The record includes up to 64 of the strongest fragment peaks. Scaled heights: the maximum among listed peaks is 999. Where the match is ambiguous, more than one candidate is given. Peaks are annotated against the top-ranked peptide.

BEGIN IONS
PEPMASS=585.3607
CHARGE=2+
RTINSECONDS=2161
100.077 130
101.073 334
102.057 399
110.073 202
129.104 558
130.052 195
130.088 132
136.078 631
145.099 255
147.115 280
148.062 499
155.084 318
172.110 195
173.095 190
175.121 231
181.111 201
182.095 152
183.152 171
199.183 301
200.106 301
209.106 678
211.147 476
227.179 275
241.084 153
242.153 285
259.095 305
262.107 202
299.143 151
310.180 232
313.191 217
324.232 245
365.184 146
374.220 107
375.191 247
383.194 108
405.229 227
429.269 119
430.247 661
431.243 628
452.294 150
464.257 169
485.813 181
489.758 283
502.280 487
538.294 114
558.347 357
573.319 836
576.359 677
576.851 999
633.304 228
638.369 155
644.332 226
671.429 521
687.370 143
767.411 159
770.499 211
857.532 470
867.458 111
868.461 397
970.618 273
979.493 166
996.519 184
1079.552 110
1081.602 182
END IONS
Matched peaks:
  175.12 y1 +R
  430.25 y4 +PTG
  558.35 y5 +K
  671.43 y6 +L
  770.50 y7 +V
  857.53 y8 +S
  429.27 y8^2
  970.62 y9 +L
  485.81 y9^2
  200.11 b2 +QA
  313.19 b3 +L
  182.10 b2-H2O
  383.19 b4-NH3
  101.07 a1
  172.11 a2
  576.36 precursor-H2O^2
  576.85 precursor-NH3^2
Best hit: QALSVLKPTGR (99%)
Calculated mass: 1168.6928 Da | Error: +12.0 ppm | Explained intensity: 32% | Bonds covered: 7 of 10 | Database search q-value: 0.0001 | Order not shown by the fragments: Q1-A2, P8-G10
Probable co-eluting peptide: ILVKPAEEGSGVAAGGAAR, 3+, precursor 585.00. Ions: b2 227.18, y4 374.22, y5 431.24, y6 502.28, y7 573.32, b11 1081.60

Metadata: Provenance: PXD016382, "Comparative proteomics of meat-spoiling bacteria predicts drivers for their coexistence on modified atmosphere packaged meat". Experimental condition: material: bacterial cells; medium: meat simulation medium; time: exponential growth phase. The proteins had been digested by trypsin. Instrument and fragmentation method: Q Exactive HF-X, HCD.